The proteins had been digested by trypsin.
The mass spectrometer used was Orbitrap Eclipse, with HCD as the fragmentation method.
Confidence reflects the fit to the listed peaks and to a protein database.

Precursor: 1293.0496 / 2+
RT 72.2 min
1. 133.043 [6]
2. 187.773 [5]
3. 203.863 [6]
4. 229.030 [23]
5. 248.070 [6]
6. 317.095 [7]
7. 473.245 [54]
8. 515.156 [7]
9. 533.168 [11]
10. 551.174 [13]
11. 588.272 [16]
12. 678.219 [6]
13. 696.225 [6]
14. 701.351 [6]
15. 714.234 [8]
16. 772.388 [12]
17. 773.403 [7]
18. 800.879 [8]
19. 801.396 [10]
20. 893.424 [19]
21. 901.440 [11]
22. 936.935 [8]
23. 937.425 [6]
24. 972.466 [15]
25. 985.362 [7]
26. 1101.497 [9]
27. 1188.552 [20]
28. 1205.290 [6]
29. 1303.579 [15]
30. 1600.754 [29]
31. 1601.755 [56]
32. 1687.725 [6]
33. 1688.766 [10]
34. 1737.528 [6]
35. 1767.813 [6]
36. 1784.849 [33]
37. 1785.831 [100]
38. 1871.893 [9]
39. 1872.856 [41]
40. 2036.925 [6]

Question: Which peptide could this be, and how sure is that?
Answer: SSC(cam)SEYSPSPSLDSEAEALDGGPSR - 99%

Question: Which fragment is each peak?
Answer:
y5+: 473.245
y18+: 1784.849
y16+: 1600.754
y12+: 1188.552
y6+: 588.272
y13+: 1303.579
y10+: 972.466
b5+: 551.174
y8+: 772.388
b5-H2O+: 533.168
y9+: 901.440
y11+: 1101.497
y19+: 1871.893
b6+: 714.234
y16++: 800.879
b3-H2O+: 317.095
b9+: 985.362
internal SC(cam): 248.070
y7+: 701.351
y18-NH3+: 1767.813
b6-H2O+: 696.225
imm(C(cam)): 133.043

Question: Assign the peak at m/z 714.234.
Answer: Peak at m/z 714.234, assigned b6+: the first 6 residues (SSCSEY), charge 1+.

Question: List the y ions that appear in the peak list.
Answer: y5, y6, y7, y8, y9, y10, y11, y12, y13, y16, y18 and y19.